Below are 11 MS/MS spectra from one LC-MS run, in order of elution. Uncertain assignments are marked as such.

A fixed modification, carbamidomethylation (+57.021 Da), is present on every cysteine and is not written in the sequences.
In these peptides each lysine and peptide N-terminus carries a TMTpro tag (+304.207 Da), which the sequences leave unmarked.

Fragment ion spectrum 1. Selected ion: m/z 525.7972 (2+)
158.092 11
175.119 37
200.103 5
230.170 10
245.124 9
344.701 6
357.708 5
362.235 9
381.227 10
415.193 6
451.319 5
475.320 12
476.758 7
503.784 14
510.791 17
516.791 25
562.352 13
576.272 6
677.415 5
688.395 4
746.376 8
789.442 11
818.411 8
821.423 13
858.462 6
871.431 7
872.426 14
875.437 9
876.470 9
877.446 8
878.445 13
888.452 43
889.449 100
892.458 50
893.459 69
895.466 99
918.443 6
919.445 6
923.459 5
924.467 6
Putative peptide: GISGEQR
Est. probability: 55%
Other contenders: GLSNAER - 40%
More than one sequence is compatible with the scan.
Peak assignments for the leading candidate:
158.092 11 y1-NH3+
175.119 37 y1+
200.103 5 n/a
230.170 10 n/a
245.124 9 y4++
344.701 6 n/a
357.708 5 n/a
362.235 9 b1+
381.227 10 n/a
415.193 6 y3-NH3+
451.319 5 n/a
475.320 12 b2+
476.758 7 n/a
503.784 14 n/a
510.791 17 n/a
516.791 25 p-H2O++
562.352 13 b3+
576.272 6 y5+
677.415 5 n/a
688.395 4 n/a
746.376 8 n/a
789.442 11 n/a
818.411 8 n/a
821.423 13 n/a
858.462 6 b6-H2O+
871.431 7 n/a
872.426 14 n/a
875.437 9 n/a
876.470 9 b6+
877.446 8 n/a
878.445 13 n/a
888.452 43 n/a
889.449 100 n/a
892.458 50 n/a
893.459 69 n/a
895.466 99 n/a
918.443 6 n/a
919.445 6 n/a
923.459 5 n/a
924.467 6 n/a

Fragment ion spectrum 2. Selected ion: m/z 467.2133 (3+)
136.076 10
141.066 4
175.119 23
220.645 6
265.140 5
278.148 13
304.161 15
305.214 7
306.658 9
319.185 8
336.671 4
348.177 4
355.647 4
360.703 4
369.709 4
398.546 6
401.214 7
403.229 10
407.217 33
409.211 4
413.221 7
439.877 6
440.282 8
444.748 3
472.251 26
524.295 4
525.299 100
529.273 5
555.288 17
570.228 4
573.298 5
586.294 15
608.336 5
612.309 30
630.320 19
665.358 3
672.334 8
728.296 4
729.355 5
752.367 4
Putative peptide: YGM[Oxidation]GTS[Phospho]VER
Est. probability: 98%
Calculated mass: 1398.6175 Da | Matched intensity: 56% | Bonds covered: 7 of 8 | Order not fixed by the main ion series: Y1-G2
Peak assignments:
136.076 10 imm. Y
141.066 4 n/a
175.119 23 y1+
220.645 6 n/a
265.140 5 n/a
278.148 13 n/a
304.161 15 y2+
305.214 7 intact tag
306.658 9 n/a
319.185 8 n/a
336.671 4 n/a
348.177 4 n/a
355.647 4 y6-H2O++
360.703 4 n/a
369.709 4 n/a
398.546 6 n/a
401.214 7 n/a
403.229 10 y3+
407.217 33 n/a
409.211 4 n/a
413.221 7 n/a
439.877 6 n/a
440.282 8 a1+
444.748 3 n/a
472.251 26 y4-H3PO4+
524.295 4 n/a
525.299 100 b2+
529.273 5 n/a
555.288 17 n/a
570.228 4 y4+
573.298 5 y5-H3PO4+
586.294 15 n/a
608.336 5 b3-CH4SO+
612.309 30 n/a
630.320 19 y6-H3PO4+
665.358 3 b4-CH4SO+
672.334 8 b3+
728.296 4 y6+
729.355 5 b4+
752.367 4 n/a

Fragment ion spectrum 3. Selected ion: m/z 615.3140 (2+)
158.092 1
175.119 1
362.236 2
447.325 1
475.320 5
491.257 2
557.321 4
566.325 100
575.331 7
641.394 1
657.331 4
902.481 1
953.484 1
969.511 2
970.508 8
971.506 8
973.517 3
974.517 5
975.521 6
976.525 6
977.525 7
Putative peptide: GLPS[Phospho]TASGR
Est. probability: 95%
Calculated mass: 1228.6138 Da | Matched intensity: 67% | Bonds covered: 4 of 8 | Order not fixed by the main ion series: P3-S4, T5-G8
Peak assignments:
158.092 1 y1-NH3+
175.119 1 y1+
362.236 2 b1+
447.325 1 a2+
475.320 5 b2+
491.257 2 y5+
557.321 4 n/a
566.325 100 p-H3PO4++
575.331 7 n/a
641.394 1 b4-H3PO4+
657.331 4 y7-H3PO4+
902.481 1 n/a
953.484 1 n/a
969.511 2 n/a
970.508 8 n/a
971.506 8 n/a
973.517 3 n/a
974.517 5 n/a
975.521 6 n/a
976.525 6 n/a
977.525 7 n/a

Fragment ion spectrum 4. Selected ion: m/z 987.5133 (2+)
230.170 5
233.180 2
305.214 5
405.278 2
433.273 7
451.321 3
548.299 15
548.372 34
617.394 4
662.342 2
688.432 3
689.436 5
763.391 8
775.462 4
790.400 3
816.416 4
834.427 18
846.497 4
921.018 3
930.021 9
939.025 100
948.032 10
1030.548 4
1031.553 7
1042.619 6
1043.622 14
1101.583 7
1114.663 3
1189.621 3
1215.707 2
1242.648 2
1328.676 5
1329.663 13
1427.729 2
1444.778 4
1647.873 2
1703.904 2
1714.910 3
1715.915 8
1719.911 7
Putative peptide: QDGGTAPVASAS[Phospho]PK
Est. probability: 98%
Calculated mass: 1973.0116 Da | Matched intensity: 40% | Bonds covered: 9 of 13 | Order not fixed by the main ion series: P7-V8, S10-S12
Peak assignments:
230.170 5 n/a
233.180 2 n/a
305.214 5 intact tag
405.278 2 a1+
433.273 7 b1+
451.321 3 y1+
548.299 15 b2+
548.372 34 y2+
617.394 4 y3-H3PO4+
662.342 2 b4+
688.432 3 y4-H3PO4+
689.436 5 n/a
763.391 8 b5+
775.462 4 y5-H3PO4+
790.400 3 n/a
816.416 4 b6-H2O+
834.427 18 b6+
846.497 4 y6-H3PO4+
921.018 3 n/a
930.021 9 n/a
939.025 100 n/a
948.032 10 n/a
1030.548 4 b8+
1031.553 7 n/a
1042.619 6 y8-H3PO4+
1043.622 14 n/a
1101.583 7 b9+
1114.663 3 n/a
1189.621 3 n/a
1215.707 2 n/a
1242.648 2 n/a
1328.676 5 b12-H3PO4+
1329.663 13 n/a
1427.729 2 n/a
1444.778 4 n/a
1647.873 2 n/a
1703.904 2 n/a
1714.910 3 n/a
1715.915 8 n/a
1719.911 7 n/a

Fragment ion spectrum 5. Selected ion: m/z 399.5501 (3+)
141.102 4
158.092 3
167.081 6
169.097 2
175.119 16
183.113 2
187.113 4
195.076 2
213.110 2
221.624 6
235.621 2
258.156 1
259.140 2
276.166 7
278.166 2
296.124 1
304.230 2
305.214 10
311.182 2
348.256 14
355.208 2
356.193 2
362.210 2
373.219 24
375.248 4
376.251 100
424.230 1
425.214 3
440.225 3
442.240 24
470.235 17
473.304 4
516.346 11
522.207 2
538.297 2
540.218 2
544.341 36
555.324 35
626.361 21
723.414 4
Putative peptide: APALS[Phospho]PTR
Est. probability: 90%
Calculated mass: 1195.6287 Da | Matched intensity: 87% | Bonds covered: 7 of 7 | Order not fixed by the main ion series: none
Peak assignments:
141.102 4 internal-PA-CO
158.092 3 y1-NH3+
167.081 6 n/a
169.097 2 internal-PA
175.119 16 y1+
183.113 2 n/a
187.113 4 y3++
195.076 2 n/a
213.110 2 n/a
221.624 6 y4-H3PO4++
235.621 2 n/a
258.156 1 y2-H2O+
259.140 2 y2-NH3+
276.166 7 y2+
278.166 2 y5-H3PO4++
296.124 1 n/a
304.230 2 n/a
305.214 10 intact tag
311.182 2 n/a
348.256 14 a1+
355.208 2 y3-H2O+
356.193 2 y3-NH3+
362.210 2 y7-H3PO4++
373.219 24 y3+
375.248 4 n/a
376.251 100 b1+
424.230 1 n/a
425.214 3 n/a
440.225 3 n/a
442.240 24 y4-H3PO4+
470.235 17 n/a
473.304 4 b2+
516.346 11 a3+
522.207 2 y4-H2O+
538.297 2 n/a
540.218 2 y4+
544.341 36 b3+
555.324 35 y5-H3PO4+
626.361 21 y6-H3PO4+
723.414 4 y7-H3PO4+

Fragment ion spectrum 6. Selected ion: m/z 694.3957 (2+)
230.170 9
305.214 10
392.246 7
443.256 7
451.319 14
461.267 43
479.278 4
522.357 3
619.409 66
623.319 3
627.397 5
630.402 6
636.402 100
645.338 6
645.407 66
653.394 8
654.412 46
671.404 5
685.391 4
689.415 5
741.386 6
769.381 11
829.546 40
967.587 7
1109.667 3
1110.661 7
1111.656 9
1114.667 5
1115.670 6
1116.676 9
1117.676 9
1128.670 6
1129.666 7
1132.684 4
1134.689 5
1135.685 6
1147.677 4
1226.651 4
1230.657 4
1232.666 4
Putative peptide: SS[Phospho]PLPAK
Est. probability: 98%
Calculated mass: 1386.7769 Da | Matched intensity: 48% | Bonds covered: 5 of 6 | Order not fixed by the main ion series: P3-L4
Peak assignments:
230.170 9 n/a
305.214 10 intact tag
392.246 7 b1+
443.256 7 n/a
451.319 14 y1+
461.267 43 b2-H3PO4+
479.278 4 n/a
522.357 3 y2+
619.409 66 y3+
623.319 3 n/a
627.397 5 n/a
630.402 6 n/a
636.402 100 n/a
645.338 6 n/a
645.407 66 p-H3PO4++
653.394 8 n/a
654.412 46 n/a
671.404 5 b4-H3PO4+
685.391 4 p-H2O++
689.415 5 n/a
741.386 6 a4+
769.381 11 b4+
829.546 40 y5+
967.587 7 n/a
1109.667 3 n/a
1110.661 7 n/a
1111.656 9 n/a
1114.667 5 n/a
1115.670 6 n/a
1116.676 9 n/a
1117.676 9 n/a
1128.670 6 n/a
1129.666 7 n/a
1132.684 4 n/a
1134.689 5 n/a
1135.685 6 n/a
1147.677 4 n/a
1226.651 4 n/a
1230.657 4 n/a
1232.666 4 n/a

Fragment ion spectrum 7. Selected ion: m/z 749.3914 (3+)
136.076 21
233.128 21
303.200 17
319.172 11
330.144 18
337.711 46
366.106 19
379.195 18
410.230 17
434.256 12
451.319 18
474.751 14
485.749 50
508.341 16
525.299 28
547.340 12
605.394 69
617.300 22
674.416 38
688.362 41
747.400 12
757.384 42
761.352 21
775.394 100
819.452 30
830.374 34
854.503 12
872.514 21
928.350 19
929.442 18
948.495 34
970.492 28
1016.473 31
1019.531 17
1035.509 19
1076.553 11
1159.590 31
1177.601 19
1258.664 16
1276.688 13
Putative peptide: ELSGGAEAGTVPTS[Phospho]PGK
Est. probability: 98%
Calculated mass: 2245.1488 Da | Matched intensity: 49% | Bonds covered: 11 of 16 | Order not fixed by the main ion series: S3-A6, P12-S14
Peak assignments:
136.076 21 n/a
233.128 21 n/a
303.200 17 y3++
319.172 11 n/a
330.144 18 n/a
337.711 46 y4-H3PO4++
366.106 19 internal-PTS[Phospho]
379.195 18 n/a
410.230 17 n/a
434.256 12 b1+
451.319 18 y1+
474.751 14 n/a
485.749 50 y6++
508.341 16 y2+
525.299 28 n/a
547.340 12 b2+
605.394 69 y3+
617.300 22 n/a
674.416 38 y4-H3PO4+
688.362 41 n/a
747.400 12 n/a
757.384 42 n/a
761.352 21 n/a
775.394 100 n/a
819.452 30 b6+
830.374 34 n/a
854.503 12 n/a
872.514 21 y6-H3PO4+
928.350 19 n/a
929.442 18 n/a
948.495 34 b7+
970.492 28 y6+
1016.473 31 n/a
1019.531 17 b8+
1035.509 19 n/a
1076.553 11 b9+
1159.590 31 b10-H2O+
1177.601 19 b10+
1258.664 16 b11-H2O+
1276.688 13 n/a

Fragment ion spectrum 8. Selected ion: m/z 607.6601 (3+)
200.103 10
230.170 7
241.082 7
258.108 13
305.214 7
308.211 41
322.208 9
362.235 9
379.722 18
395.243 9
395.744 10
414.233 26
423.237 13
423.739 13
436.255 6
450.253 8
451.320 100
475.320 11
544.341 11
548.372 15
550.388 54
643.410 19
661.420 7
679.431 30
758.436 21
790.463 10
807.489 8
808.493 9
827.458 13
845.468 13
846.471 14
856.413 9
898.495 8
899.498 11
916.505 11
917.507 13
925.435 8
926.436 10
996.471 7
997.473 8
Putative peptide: GLS[Phospho]VDSAQEVK
Est. probability: 99%
Calculated mass: 1819.9578 Da | Matched intensity: 62% | Bonds covered: 7 of 10 | Order not fixed by the main ion series: S3-D5, S6-A7
Peak assignments:
200.103 10 internal-AQ
230.170 7 n/a
241.082 7 n/a
258.108 13 internal-QE
305.214 7 intact tag
308.211 41 n/a
322.208 9 n/a
362.235 9 b1+
379.722 18 n/a
395.243 9 y4-H2O++
395.744 10 n/a
414.233 26 n/a
423.237 13 n/a
423.739 13 n/a
436.255 6 n/a
450.253 8 n/a
451.320 100 y1+
475.320 11 b2+
544.341 11 b3-H3PO4+
548.372 15 n/a
550.388 54 y2+
643.410 19 b4-H3PO4+
661.420 7 y3-H2O+
679.431 30 y3+
758.436 21 b5-H3PO4+
790.463 10 y4-NH3+
807.489 8 y4+
808.493 9 n/a
827.458 13 n/a
845.468 13 b6-H3PO4+
846.471 14 n/a
856.413 9 b5+
898.495 8 n/a
899.498 11 n/a
916.505 11 b7-H3PO4+
917.507 13 b7-H3PO4+ 13C
925.435 8 b6-H2O+
926.436 10 n/a
996.471 7 b7-H2O+
997.473 8 b7-H2O+ 13C

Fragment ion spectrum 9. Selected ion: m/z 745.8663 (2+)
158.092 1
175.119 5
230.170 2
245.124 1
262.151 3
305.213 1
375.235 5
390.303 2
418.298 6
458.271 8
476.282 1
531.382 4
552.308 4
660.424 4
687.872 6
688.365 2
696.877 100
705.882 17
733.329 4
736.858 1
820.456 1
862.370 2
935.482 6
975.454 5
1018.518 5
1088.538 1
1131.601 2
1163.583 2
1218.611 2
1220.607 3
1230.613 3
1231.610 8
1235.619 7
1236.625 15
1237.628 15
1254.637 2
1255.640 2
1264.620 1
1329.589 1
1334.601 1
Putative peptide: LIECDT[Phospho]LSR
Est. probability: 99%
Calculated mass: 1489.7172 Da | Matched intensity: 64% | Bonds covered: 8 of 8 | Order not fixed by the main ion series: none
Peak assignments:
158.092 1 y1-NH3+
175.119 5 y1+
230.170 2 n/a
245.124 1 y2-NH3+
262.151 3 y2+
305.213 1 intact tag
375.235 5 y3+
390.303 2 a1+
418.298 6 b1+
458.271 8 y4-H3PO4+
476.282 1 n/a
531.382 4 b2+
552.308 4 n/a
660.424 4 b3+
687.872 6 n/a
688.365 2 n/a
696.877 100 p-H3PO4++
705.882 17 n/a
733.329 4 y6-H3PO4+
736.858 1 p-H2O++
820.456 1 b4+
862.370 2 y7-H3PO4+
935.482 6 b5+
975.454 5 y8-H3PO4+
1018.518 5 b6-H3PO4+
1088.538 1 n/a
1131.601 2 b7-H3PO4+
1163.583 2 n/a
1218.611 2 n/a
1220.607 3 n/a
1230.613 3 n/a
1231.610 8 n/a
1235.619 7 n/a
1236.625 15 n/a
1237.628 15 n/a
1254.637 2 n/a
1255.640 2 n/a
1264.620 1 n/a
1329.589 1 n/a
1334.601 1 n/a

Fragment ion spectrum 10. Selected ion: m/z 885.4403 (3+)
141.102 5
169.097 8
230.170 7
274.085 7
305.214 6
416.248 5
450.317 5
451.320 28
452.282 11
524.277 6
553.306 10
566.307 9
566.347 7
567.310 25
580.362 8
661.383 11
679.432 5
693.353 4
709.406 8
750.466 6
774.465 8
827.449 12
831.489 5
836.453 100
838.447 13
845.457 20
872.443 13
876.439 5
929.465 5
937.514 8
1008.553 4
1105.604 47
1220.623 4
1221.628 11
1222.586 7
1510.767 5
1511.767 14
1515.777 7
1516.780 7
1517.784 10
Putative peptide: TSS[Phospho]VLGM[Oxidation]SVESAPAVEEEK
Est. probability: 45%
Other contenders: TS[Phospho]SVLGM[Oxidation]SVESAPAVEEEK - 40%; T[Phospho]SSVLGM[Oxidation]SVESAPAVEEEK - 15%
Same sequence; the site is what is uncertain.
Peak assignments for the leading candidate:
141.102 5 n/a
169.097 8 n/a
230.170 7 n/a
274.085 7 n/a
305.214 6 intact tag
416.248 5 n/a
450.317 5 n/a
451.320 28 y1+
452.282 11 n/a
524.277 6 n/a
553.306 10 y7++
566.307 9 n/a
566.347 7 n/a
567.310 25 n/a
580.362 8 y2+
661.383 11 b4-H3PO4+
679.432 5 n/a
693.353 4 n/a
709.406 8 y3+
750.466 6 n/a
774.465 8 b5-H3PO4+
827.449 12 n/a
831.489 5 b6-H3PO4+
836.453 100 n/a
838.447 13 y4+
845.457 20 n/a
872.443 13 b5+
876.439 5 n/a
929.465 5 b6+
937.514 8 y5+
1008.553 4 y6+
1105.604 47 y7+
1220.623 4 n/a
1221.628 11 n/a
1222.586 7 n/a
1510.767 5 n/a
1511.767 14 n/a
1515.777 7 n/a
1516.780 7 n/a
1517.784 10 n/a

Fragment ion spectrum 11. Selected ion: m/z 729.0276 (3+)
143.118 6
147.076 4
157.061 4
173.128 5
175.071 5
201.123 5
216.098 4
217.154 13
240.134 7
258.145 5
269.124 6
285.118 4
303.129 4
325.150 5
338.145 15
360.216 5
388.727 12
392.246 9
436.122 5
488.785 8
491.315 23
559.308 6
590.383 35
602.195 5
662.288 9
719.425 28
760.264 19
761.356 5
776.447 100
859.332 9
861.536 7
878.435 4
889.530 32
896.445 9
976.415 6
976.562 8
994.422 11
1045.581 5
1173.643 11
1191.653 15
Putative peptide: SVVEGISSQPGNS[Phospho]PSGTVV
Est. probability: 95%
Calculated mass: 2184.0636 Da | Matched intensity: 78% | Bonds covered: 10 of 18 | Order not fixed by the main ion series: S8-Q9, P10-S13, P14-T17
Peak assignments:
143.118 6 n/a
147.076 4 internal-SS-CO
157.061 4 internal-SS-H2O
173.128 5 internal-IS-CO
175.071 5 internal-SS
201.123 5 internal-IS
216.098 4 internal-SQ
217.154 13 y2+
240.134 7 internal-GIS-H2O
258.145 5 internal-GIS
269.124 6 internal-PGN
285.118 4 internal-SSQ-H2O
303.129 4 internal-SSQ
325.150 5 n/a
338.145 15 n/a
360.216 5 n/a
388.727 12 n/a
392.246 9 b1+
436.122 5 internal-PGNS[Phospho]
488.785 8 n/a
491.315 23 b2+
559.308 6 y6+
590.383 35 b3+
602.195 5 n/a
662.288 9 n/a
719.425 28 b4+
760.264 19 n/a
761.356 5 n/a
776.447 100 b5+
859.332 9 n/a
861.536 7 a6+
878.435 4 n/a
889.530 32 b6+
896.445 9 y10-H3PO4+
976.415 6 y10-H2O+
976.562 8 b7+
994.422 11 y10+
1045.581 5 b8-H2O+
1173.643 11 b9-H2O+
1191.653 15 b9+

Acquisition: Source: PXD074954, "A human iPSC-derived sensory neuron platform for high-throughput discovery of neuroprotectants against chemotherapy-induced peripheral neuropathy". Biological source: Homo sapiens. Conditions of this sample: run type: fraction series; extract: Fe-NTA phosphopeptide enrichment; fraction: 14. Digestion was done with trypsin. The mass spectrometer used was Orbitrap Ascend, with HCD as the fragmentation method.